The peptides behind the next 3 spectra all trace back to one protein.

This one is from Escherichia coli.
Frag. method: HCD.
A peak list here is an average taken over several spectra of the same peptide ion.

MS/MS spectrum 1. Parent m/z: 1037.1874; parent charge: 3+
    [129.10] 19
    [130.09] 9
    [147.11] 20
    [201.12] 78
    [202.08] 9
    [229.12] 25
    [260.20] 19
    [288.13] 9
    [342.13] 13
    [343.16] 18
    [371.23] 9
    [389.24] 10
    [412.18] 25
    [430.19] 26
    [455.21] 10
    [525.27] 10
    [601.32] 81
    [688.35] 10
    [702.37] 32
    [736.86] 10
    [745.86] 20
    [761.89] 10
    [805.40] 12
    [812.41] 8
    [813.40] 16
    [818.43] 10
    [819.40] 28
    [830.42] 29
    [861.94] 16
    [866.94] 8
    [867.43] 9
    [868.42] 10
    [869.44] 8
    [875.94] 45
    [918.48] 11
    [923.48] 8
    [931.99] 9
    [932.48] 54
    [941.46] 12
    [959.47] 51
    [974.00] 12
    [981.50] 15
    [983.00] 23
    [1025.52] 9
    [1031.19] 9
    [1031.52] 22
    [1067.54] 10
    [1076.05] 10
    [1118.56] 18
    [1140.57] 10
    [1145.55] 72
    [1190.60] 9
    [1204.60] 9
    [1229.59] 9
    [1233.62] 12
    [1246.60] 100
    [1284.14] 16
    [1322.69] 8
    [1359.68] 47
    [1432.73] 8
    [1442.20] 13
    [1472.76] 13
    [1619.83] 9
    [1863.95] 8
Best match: DINSLTSHLHEKDFLLTWEQTPDELK
Assignment confidence: 99%
Peak identities:
    [129.10] 19 [y1-H2O]
    [130.09] 9 [y1-NH3]
    [147.11] 20 [y1]
    [201.12] 78 [a2]
    [202.08] 9 [internal-NS]
    [229.12] 25 [b2]
    [260.20] 19 [y2]
    [288.13] 9 [internal-TW]
    [342.13] 13 [internal-PDE]
    [343.16] 18 [b3]
    [371.23] 9 [y3-H2O]
    [389.24] 10 [y3]
    [412.18] 25 [b4-H2O]
    [430.19] 26 [b4]
    [455.21] 10 [internal-PDEL]
    [525.27] 10 [b5-H2O]
    [601.32] 81 [y5]
    [688.35] 10 [b12(2+)]
    [702.37] 32 [y6]
    [736.86] 10 [none]
    [745.86] 20 [b13(2+)]
    [761.89] 10 [none]
    [805.40] 12 [none]
    [812.41] 8 [y7-H2O]
    [813.40] 16 [y7-NH3]
    [818.43] 10 [none]
    [819.40] 28 [b14(2+)]
    [830.42] 29 [y7]
    [861.94] 16 [none]
    [866.94] 8 [b15-H2O(2+)]
    [867.43] 9 [b15-NH3(2+)]
    [868.42] 10 [b8]
    [869.44] 8 [b8 isotope]
    [875.94] 45 [b15(2+)]
    [918.48] 11 [none]
    [923.48] 8 [b16-H2O(2+)]
    [931.99] 9 [none]
    [932.48] 54 [b16(2+)]
    [941.46] 12 [y8-H2O]
    [959.47] 51 [y8]
    [974.00] 12 [b17-H2O(2+)]
    [981.50] 15 [b9]
    [983.00] 23 [b17(2+)]
    [1025.52] 9 [none]
    [1031.19] 9 [precursor-H2O(3+)]
    [1031.52] 22 [precursor-NH3(3+)]
    [1067.54] 10 [b18-NH3(2+)]
    [1076.05] 10 [b18(2+)]
    [1118.56] 18 [b10]
    [1140.57] 10 [b19(2+)]
    [1145.55] 72 [y9]
    [1190.60] 9 [none]
    [1204.60] 9 [b20(2+)]
    [1229.59] 9 [b11-H2O]
    [1233.62] 12 [y20(2+)]
    [1246.60] 100 [y10]
    [1284.14] 16 [y21(2+)]
    [1322.69] 8 [none]
    [1359.68] 47 [y11]
    [1432.73] 8 [none]
    [1442.20] 13 [none]
    [1472.76] 13 [y12]
    [1619.83] 9 [y13]
    [1863.95] 8 [b16]

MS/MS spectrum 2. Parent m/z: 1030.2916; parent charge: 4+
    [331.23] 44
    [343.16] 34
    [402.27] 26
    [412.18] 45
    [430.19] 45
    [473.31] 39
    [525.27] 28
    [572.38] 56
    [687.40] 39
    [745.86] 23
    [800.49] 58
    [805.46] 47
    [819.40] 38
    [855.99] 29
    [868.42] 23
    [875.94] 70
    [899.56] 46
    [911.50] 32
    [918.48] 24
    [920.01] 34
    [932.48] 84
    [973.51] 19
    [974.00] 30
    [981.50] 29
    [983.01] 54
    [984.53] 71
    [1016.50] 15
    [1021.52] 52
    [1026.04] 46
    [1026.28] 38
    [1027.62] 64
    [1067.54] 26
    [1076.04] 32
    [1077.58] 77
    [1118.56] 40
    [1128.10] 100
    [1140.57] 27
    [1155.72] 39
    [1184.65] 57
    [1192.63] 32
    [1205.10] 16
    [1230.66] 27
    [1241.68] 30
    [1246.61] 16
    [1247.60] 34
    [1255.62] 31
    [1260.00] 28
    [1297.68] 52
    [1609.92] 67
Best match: DINSLTSHLHEKDFLLTWEQTPDELKQVLDVAAALK
Assignment confidence: 99%
Peak identities:
    [331.23] 44 [y3]
    [343.16] 34 [b3]
    [402.27] 26 [y4]
    [412.18] 45 [b4-H2O]
    [430.19] 45 [b4]
    [473.31] 39 [y5]
    [525.27] 28 [b5-H2O]
    [572.38] 56 [y6]
    [687.40] 39 [y7]
    [745.86] 23 [b13(2+)]
    [800.49] 58 [y8]
    [805.46] 47 [y15(2+)]
    [819.40] 38 [b14(2+)]
    [855.99] 29 [y16(2+)]
    [868.42] 23 [b8]
    [875.94] 70 [b15(2+)]
    [899.56] 46 [y9]
    [911.50] 32 [y17-NH3(2+)]
    [918.48] 24 [none]
    [920.01] 34 [y17(2+)]
    [932.48] 84 [b16(2+)]
    [973.51] 19 [none]
    [974.00] 30 [b17-H2O(2+)]
    [981.50] 29 [b9]
    [983.01] 54 [b17(2+)]
    [984.53] 71 [y18(2+)]
    [1016.50] 15 [none]
    [1021.52] 52 [none]
    [1026.04] 46 [precursor-NH3(4+)]
    [1026.28] 38 [precursor-NH3(4+) isotope]
    [1027.62] 64 [y10]
    [1067.54] 26 [b18-NH3(2+)]
    [1076.04] 32 [b18(2+)]
    [1077.58] 77 [y19(2+)]
    [1118.56] 40 [b10]
    [1128.10] 100 [y20(2+)]
    [1140.57] 27 [b19(2+)]
    [1155.72] 39 [y11]
    [1184.65] 57 [y21(2+)]
    [1192.63] 32 [y31(3+)]
    [1205.10] 16 [none]
    [1230.66] 27 [none]
    [1241.68] 30 [none]
    [1246.61] 16 [b21-NH3(2+)]
    [1247.60] 34 [b11]
    [1255.62] 31 [none]
    [1260.00] 28 [none]
    [1297.68] 52 [none]
    [1609.92] 67 [y15]

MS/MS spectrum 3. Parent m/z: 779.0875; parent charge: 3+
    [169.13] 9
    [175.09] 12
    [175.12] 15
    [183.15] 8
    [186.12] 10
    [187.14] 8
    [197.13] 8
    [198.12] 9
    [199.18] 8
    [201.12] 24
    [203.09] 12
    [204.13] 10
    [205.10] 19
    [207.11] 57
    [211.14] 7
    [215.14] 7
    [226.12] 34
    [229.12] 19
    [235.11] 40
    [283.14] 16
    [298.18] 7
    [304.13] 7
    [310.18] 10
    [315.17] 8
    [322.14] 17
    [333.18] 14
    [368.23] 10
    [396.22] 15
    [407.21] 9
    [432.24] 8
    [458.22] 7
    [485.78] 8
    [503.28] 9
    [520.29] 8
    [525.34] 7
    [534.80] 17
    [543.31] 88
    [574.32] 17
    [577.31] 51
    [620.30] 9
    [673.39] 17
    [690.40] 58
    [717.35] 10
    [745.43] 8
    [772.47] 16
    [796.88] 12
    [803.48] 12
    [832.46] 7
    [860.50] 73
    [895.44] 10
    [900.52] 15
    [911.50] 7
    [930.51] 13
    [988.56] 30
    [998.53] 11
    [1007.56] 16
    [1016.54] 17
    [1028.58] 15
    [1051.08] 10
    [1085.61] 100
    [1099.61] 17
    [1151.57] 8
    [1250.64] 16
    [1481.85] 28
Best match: AYSPSYGKPLSVPQGIIGLMTR
Assignment confidence: 99%
Peak identities:
    [169.13] 9 [internal-VP-CO]
    [175.09] 12 [none]
    [175.12] 15 [y1]
    [183.15] 8 [internal-PL-CO]
    [186.12] 10 [internal-GK]
    [187.14] 8 [none]
    [197.13] 8 [internal-VP]
    [198.12] 9 [internal-PQ-CO]
    [199.18] 8 [none]
    [201.12] 24 [internal-LS]
    [203.09] 12 [none]
    [204.13] 10 [none]
    [205.10] 19 [none]
    [207.11] 57 [a2]
    [211.14] 7 [internal-PL]
    [215.14] 7 [none]
    [226.12] 34 [internal-PQ]
    [229.12] 19 [none]
    [235.11] 40 [b2]
    [283.14] 16 [internal-PQG]
    [298.18] 7 [internal-PLS]
    [304.13] 7 [b3-H2O]
    [310.18] 10 [none]
    [315.17] 8 [none]
    [322.14] 17 [b3]
    [333.18] 14 [none]
    [368.23] 10 [none]
    [396.22] 15 [internal-PQGI]
    [407.21] 9 [y3]
    [432.24] 8 [none]
    [458.22] 7 [none]
    [485.78] 8 [y9-H2O(2+)]
    [503.28] 9 [none]
    [520.29] 8 [y4]
    [525.34] 7 [none]
    [534.80] 17 [y10-NH3(2+)]
    [543.31] 88 [y10(2+)]
    [574.32] 17 [none]
    [577.31] 51 [y5]
    [620.30] 9 [none]
    [673.39] 17 [none]
    [690.40] 58 [y6]
    [717.35] 10 [none]
    [745.43] 8 [none]
    [772.47] 16 [none]
    [796.88] 12 [none]
    [803.48] 12 [y7]
    [832.46] 7 [none]
    [860.50] 73 [y8]
    [895.44] 10 [none]
    [900.52] 15 [none]
    [911.50] 7 [none]
    [930.51] 13 [none]
    [988.56] 30 [y9]
    [998.53] 11 [none]
    [1007.56] 16 [y19(2+)]
    [1016.54] 17 [none]
    [1028.58] 15 [none]
    [1051.08] 10 [y20(2+)]
    [1085.61] 100 [y10]
    [1099.61] 17 [none]
    [1151.57] 8 [b11]
    [1250.64] 16 [b12]
    [1481.85] 28 [y14]

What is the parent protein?
Putative carbamoyltransferase YgeW (ygeW, Q46803).

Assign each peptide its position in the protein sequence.
DINSLTSHLHEKDFLLTWEQTPDELK (11-36), DINSLTSHLHEKDFLLTWEQTPDELKQVLDVAAALK (11-46), AYSPSYGKPLSVPQGIIGLMTR (196-217).

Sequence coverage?
58 of its 396 residues (15%).